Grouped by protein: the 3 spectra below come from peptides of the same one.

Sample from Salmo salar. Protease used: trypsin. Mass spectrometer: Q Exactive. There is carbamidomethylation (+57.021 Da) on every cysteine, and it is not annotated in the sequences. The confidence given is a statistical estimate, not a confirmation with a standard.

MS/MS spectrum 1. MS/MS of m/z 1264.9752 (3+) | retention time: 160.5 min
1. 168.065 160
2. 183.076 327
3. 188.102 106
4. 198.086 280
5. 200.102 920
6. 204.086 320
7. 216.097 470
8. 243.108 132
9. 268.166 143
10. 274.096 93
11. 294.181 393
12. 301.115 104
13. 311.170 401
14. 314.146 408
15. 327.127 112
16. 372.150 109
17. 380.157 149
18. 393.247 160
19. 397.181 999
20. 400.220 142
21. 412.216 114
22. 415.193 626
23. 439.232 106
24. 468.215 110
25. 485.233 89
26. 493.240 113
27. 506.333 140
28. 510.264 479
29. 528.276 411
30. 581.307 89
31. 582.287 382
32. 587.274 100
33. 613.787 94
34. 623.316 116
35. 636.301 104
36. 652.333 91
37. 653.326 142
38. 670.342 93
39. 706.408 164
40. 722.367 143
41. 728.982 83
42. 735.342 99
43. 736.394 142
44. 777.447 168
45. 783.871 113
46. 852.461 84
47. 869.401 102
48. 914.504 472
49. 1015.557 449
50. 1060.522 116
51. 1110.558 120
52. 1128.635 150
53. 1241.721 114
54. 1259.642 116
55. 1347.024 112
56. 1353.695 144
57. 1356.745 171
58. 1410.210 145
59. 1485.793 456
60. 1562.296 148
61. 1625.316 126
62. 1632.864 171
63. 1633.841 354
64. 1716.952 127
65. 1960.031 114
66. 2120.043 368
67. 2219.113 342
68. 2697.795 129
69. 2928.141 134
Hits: {"AQNTIAASFANGELSVVSNTNAFEDILTHAAELVFK": "high, 99%"}
Labelled peaks: b2-NH3 183.08 | int. NT-CO 188.10 | int. NT-H2O 198.09 | b2 200.10 | int. NT 216.10 | int. QN 243.11 | y2 294.18 | int. NGE 301.12 | b3 314.15 | int. ANGE 372.15 | y3 393.25 | b4-H2O 397.18 | int. NTIA 400.22 | b4 415.19 | y4 506.33 | b5-H2O 510.26 | b5 528.28 | b6-H2O 581.31 | b6-NH3 582.29 | b7-H2O 652.33 | b7-NH3 653.33 | b7 670.34 | y6 706.41 | y7 777.45 | y15++ 852.46 | y8 914.50 | y9 1015.56 | y19++ 1060.52 | y10 1128.64 | y11 1241.72 | y23++ 1259.64 | y12 1356.75 | y13 1485.79 | y29++ 1562.30 | y14 1632.86 | y19 2120.04 | y20 2219.11

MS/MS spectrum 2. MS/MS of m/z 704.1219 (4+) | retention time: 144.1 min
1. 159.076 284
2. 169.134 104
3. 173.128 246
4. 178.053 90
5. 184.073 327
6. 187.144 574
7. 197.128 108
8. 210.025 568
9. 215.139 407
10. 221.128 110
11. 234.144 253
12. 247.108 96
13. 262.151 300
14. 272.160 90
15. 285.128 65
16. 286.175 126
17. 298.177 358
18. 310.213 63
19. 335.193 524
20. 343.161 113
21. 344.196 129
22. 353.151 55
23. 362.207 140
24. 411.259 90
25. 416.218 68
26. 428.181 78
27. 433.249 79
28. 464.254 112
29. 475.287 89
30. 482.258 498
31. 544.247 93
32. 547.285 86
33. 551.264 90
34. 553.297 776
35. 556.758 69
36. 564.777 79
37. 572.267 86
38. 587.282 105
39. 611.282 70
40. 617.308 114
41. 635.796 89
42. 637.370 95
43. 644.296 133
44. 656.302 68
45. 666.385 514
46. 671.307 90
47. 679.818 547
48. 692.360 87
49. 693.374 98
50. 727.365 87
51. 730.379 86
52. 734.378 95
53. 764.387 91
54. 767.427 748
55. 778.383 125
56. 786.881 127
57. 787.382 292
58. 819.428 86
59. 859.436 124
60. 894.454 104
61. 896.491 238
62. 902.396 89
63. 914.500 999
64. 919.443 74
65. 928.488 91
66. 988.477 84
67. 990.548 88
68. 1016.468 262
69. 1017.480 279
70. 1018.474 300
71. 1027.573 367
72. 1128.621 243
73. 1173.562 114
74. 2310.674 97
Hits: {"SALNDMKVENANALTITLFTLAFTSK": "high, 99%"}
Labelled peaks: b2 159.08 | int. LT-CO 187.14 | int. LT-H2O 197.13 | int. LT 215.14 | y2 234.14 | b3 272.16 | int. ALT 286.18 | y3 335.19 | int. LND 343.16 | int. TLF-H2O 344.20 | int. TLF 362.21 | y4-H2O 464.25 | int. ITLF 475.29 | y4 482.26 | y5 553.30 | b11++ 587.28 | b12-NH3++ 635.80 | b12++ 644.30 | y6 666.39 | b13-NH3++ 671.31 | b13++ 679.82 | b14-H2O++ 727.37 | y7 767.43 | b15-NH3++ 778.38 | b15++ 786.88 | b8 859.44 | y8-H2O 896.49 | y8 914.50 | b9 988.48 | y9 1027.57 | y10 1128.62 | b11 1173.56

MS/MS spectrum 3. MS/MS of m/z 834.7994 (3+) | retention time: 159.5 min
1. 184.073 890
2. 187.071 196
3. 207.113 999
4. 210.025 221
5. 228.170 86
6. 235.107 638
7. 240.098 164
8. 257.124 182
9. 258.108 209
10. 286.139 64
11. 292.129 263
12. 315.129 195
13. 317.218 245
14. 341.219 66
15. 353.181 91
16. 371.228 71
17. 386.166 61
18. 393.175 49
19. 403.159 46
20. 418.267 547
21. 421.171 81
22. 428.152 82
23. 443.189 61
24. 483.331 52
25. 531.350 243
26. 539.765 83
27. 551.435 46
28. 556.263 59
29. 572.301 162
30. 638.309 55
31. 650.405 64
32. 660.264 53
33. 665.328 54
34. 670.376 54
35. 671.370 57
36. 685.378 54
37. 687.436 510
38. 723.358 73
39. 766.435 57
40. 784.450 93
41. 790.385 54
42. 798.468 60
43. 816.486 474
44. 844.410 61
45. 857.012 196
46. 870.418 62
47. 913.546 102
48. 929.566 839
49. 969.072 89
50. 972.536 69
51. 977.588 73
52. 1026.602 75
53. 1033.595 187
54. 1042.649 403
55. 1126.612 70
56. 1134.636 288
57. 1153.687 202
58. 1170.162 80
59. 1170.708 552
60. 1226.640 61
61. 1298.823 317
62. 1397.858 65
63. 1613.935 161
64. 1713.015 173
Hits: {"YAGEQQIVSEVKQIIEGVITGLK": "high, 99%"}
Labelled peaks: int. GE 187.07 | a2 207.11 | int. VK 228.17 | b2 235.11 | int. EQ-H2O 240.10 | int. QQ 257.12 | int. EQ 258.11 | int. EGV 286.14 | b3 292.13 | int. GEQ 315.13 | y3 317.22 | int. QIV 341.22 | int. GVIT 371.23 | int. EQQ 386.17 | a4 393.18 | b4-H2O 403.16 | y4 418.27 | b4 421.17 | int. GEQQ 443.19 | int. KQII 483.33 | y5 531.35 | b6-NH3 660.26 | y7 687.44 | y8-H2O 798.47 | y8 816.49 | y16++ 857.01 | y17++ 913.55 | y9 929.57 | y18-NH3++ 969.07 | y18++ 977.59 | y10 1042.65 | y21++ 1134.64 | y11-NH3 1153.69 | y22++ 1170.16 | y11 1170.71 | y13 1397.86 | y15 1613.94 | y16 1713.02

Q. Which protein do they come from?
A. Apolipoprotein B-100 isoform X1 (apobb.1, A0A1S3M8X5).